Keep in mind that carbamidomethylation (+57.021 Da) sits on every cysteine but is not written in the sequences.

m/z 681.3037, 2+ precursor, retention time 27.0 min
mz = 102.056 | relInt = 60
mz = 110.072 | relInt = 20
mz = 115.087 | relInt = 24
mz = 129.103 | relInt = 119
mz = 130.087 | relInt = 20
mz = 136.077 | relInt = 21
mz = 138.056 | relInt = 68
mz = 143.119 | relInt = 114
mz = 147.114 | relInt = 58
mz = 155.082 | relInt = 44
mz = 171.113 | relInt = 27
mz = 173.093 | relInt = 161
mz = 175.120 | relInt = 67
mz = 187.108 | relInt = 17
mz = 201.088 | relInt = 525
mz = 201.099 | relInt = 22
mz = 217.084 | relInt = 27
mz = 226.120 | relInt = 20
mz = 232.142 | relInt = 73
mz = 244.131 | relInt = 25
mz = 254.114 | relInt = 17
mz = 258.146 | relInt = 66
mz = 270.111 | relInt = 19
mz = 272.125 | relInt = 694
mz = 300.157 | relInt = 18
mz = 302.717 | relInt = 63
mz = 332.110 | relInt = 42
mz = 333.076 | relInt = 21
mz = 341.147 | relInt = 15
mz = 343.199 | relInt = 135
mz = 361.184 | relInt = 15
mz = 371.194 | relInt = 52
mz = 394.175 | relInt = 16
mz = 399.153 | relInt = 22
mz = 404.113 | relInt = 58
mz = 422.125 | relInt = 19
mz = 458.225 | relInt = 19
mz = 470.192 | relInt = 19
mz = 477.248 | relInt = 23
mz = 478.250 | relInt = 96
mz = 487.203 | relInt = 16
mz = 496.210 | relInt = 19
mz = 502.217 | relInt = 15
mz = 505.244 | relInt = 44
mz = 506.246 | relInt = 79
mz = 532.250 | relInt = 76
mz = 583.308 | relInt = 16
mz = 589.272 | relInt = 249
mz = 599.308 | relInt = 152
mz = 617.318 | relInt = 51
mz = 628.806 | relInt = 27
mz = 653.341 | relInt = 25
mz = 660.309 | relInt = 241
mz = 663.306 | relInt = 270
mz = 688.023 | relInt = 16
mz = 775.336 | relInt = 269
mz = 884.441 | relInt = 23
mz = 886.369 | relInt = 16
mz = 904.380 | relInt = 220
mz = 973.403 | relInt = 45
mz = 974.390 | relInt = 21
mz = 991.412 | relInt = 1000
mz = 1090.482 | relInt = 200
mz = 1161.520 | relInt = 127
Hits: {"AQ[Deamidated]AVSEDAGGNEGR": "very high"}
Formula: C52H84N18O25
Precursor mass error: +5.4 ppm
Order not shown by the fragments: A1-Q2, G10-N11
Annotated peaks: 102.056 = Imm-E | 143.119 = internal-AV-28 | 171.113 = internal-AV | 173.093 = a2 | 175.120 = y1 | 187.108 = internal-VS | 201.088 = b2 | 217.084 = internal-SE | 232.142 = y2 | 244.131 = a3 | 254.114 = b3-18 | 258.146 = internal-AVS | 272.125 = b3 | 300.157 = internal-Q[Deamidated]AV | 332.110 = internal-SED | 343.199 = a4 | 361.184 = y3 | 371.194 = b4 | 458.225 = b5 | 487.203 = y10-18^2+ | 496.210 = y10^2+ | 532.250 = y5 | 589.272 = y6 | 660.309 = y7 | 775.336 = y8 | 886.369 = y9-18 | 904.380 = y9 | 973.403 = y10-18 | 974.390 = y10-17 | 991.412 = y10 | 1090.482 = y11 | 1161.520 = y12

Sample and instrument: Species sampled: Homo sapiens. Recorded for this sample: material: saliva; clinical group: healthy; fraction: 4. Digestion of the proteins employed trypsin. Fragmentation method: HCD.